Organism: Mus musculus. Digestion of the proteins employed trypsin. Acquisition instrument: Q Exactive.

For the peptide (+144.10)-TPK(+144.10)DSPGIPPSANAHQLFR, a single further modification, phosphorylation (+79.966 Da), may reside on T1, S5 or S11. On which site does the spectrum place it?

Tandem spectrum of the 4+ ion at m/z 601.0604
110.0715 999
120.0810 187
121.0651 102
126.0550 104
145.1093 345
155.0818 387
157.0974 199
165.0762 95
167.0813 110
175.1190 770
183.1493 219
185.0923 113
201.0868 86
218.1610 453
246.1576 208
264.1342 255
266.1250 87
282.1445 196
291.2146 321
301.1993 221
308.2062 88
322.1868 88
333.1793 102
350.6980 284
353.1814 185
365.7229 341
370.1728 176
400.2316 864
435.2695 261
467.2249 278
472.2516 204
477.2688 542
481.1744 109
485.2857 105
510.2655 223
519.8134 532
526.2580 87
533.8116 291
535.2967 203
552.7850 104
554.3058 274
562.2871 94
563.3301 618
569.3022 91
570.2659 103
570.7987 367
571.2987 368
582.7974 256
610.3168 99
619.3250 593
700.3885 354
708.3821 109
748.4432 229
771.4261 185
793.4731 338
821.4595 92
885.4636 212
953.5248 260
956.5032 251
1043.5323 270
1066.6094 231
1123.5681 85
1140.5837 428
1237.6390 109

The observation of b1 at 246.1576, b3++ at 308.2062 and b4++ at 365.7229 is consistent with S5 and inconsistent with T1. S5 accounts for y10++ at 570.7987, y11++ at 619.3250 and y10 at 1140.5837, which S11 cannot do. So it is S5: (+144.10)-TPK(+144.10)DS(+79.97)PGIPPSANAHQLFR.

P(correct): 99%
What each peak is:
* 110.0715 = H immonium
* 120.0810 = F immonium
* 145.1093 = whole tag
* 155.0818 = internal PG
* 157.0974 = internal PS-CO
* 167.0813 = internal PS-H2O
* 175.1190 = y1
* 185.0923 = internal PS
* 218.1610 = a1
* 246.1576 = b1
* 264.1342 = internal PPS-H2O
* 266.1250 = internal HQ
* 282.1445 = internal PPS
* 308.2062 = b3++
* 322.1868 = y2
* 350.6980 = y5++
* 353.1814 = internal PPSA
* 365.7229 = b4++
* 370.1728 = internal PSAN
* 400.2316 = b5-H3PO4++
* 435.2695 = y3
* 467.2249 = internal PPSAN
* 477.2688 = b7-H3PO4++
* 485.2857 = internal PK(+144.10)D
* 526.2580 = b7++
* 533.8116 = b8-H3PO4++
* 562.2871 = y10-NH3++
* 563.3301 = y4
* 570.7987 = y10++
* 571.2987 = y10++ isotope
* 582.7974 = b8++
* 610.3168 = y11-H2O++
* 619.3250 = y11++
* 700.3885 = y5
* 771.4261 = y6
* 885.4636 = y7
* 953.5248 = b7-H3PO4
* 956.5032 = y8
* 1043.5323 = y9
* 1066.6094 = b8-H3PO4
* 1123.5681 = y10-NH3
* 1140.5837 = y10
* 1237.6390 = y11